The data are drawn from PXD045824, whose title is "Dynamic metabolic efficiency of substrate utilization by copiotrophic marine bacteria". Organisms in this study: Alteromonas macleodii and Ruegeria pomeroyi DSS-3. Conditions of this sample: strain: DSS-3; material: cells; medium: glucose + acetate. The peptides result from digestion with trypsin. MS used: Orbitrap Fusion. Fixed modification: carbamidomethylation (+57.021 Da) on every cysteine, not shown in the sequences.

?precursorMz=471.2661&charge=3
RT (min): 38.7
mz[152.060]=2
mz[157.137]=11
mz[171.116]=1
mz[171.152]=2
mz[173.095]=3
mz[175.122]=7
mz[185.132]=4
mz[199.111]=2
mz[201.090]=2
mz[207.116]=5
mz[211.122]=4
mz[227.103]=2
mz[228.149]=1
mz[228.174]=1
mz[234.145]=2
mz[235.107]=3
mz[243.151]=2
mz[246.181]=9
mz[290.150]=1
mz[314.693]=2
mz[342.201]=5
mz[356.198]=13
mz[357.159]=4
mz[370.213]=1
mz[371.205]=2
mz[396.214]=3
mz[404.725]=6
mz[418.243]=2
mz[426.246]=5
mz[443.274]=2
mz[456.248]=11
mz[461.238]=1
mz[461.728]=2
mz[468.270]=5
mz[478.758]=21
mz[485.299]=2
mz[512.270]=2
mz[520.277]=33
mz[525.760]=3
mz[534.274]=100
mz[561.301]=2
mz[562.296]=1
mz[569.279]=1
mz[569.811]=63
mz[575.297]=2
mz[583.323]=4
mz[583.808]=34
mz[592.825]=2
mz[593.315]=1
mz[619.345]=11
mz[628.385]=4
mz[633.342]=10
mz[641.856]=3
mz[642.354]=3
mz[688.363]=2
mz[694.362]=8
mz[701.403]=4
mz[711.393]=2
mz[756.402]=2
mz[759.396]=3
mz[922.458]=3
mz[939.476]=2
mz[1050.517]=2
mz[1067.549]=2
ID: ARTRPEPMQVVK [0.99]
Mods: none; Elemental formula: C60H106N20O17S; Monoisotopic mass: 1410.7766 Da; Error: -0.1 ppm; Bond coverage: 8 of 11; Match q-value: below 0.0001; Protein: Thioesterase family protein (SPO2910, Q5LPD8); Protein's organism: Ruegeria pomeroyi; Neutral mass: 1410.776 Da; Order not fixed by the main ion series: A1-R2, T3-R4, P5-E6
Labelled peaks: 211.122 (b2-NH3), 227.103 (internal PE), 228.149 (b2), 234.145 (b4-H2O^2), 243.151 (b4^2), 246.181 (y2), 356.198 (b6^2), 357.159 (internal PMQ), 396.214 (b7-NH3^2), 404.725 (b7^2), 461.238 (b8-H2O^2), 461.728 (b8-NH3^2), 468.270 (b4-NH3), 485.299 (b4), 525.760 (b9-NH3^2), 534.274 (b9^2), 575.297 (b10-NH3^2), 583.808 (b10^2), 592.825 (y10^2), 633.342 (b11^2), 694.362 (b6-NH3), 701.403 (y6), 711.393 (b6), 922.458 (b8-NH3), 939.476 (b8), 1050.517 (b9-NH3), 1067.549 (b9)